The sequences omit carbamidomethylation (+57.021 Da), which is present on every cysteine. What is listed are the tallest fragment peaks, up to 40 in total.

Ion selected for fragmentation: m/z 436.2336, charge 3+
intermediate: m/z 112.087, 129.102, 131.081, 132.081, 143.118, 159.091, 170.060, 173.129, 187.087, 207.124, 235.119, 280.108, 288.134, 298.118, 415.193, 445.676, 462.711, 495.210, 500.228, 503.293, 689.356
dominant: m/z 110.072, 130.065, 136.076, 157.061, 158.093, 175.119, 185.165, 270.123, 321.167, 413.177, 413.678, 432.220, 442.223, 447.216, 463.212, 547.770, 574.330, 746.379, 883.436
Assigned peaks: 175.119 -> y1 +R; 503.293 -> y5; 574.330 -> y6 +A; 689.356 -> y7 +D; 746.379 -> y8 +G; 883.436 -> y9 +H; 442.223 -> y9 2+; 547.770 -> y12 2+ +GGP; 158.093 -> y1-NH3; 185.165 -> a2; 207.124 -> int PH-CO; 235.119 -> int PH; 110.072 -> imm H; 112.087 -> imm R-NH3
Top candidate: VIGGPHGDAGLTGR (prob. 99%)
Molecular formula: C55H91N19O18 | Monoisotopic mass: 1305.6789 Da | Matched intensity: 47% | Specificity: one end was not made by the enzyme | Order not fixed by the main ion series: V1-I2, G3-P5, G10-G13

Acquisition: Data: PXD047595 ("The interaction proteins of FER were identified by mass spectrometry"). The sample material stems from Arabidopsis thaliana. Recorded for this sample: genotype: FER-GFP transgenic; treatment: FER-GFP pull-down. The digestion used trypsin. Measured on Q Exactive Plus (HCD).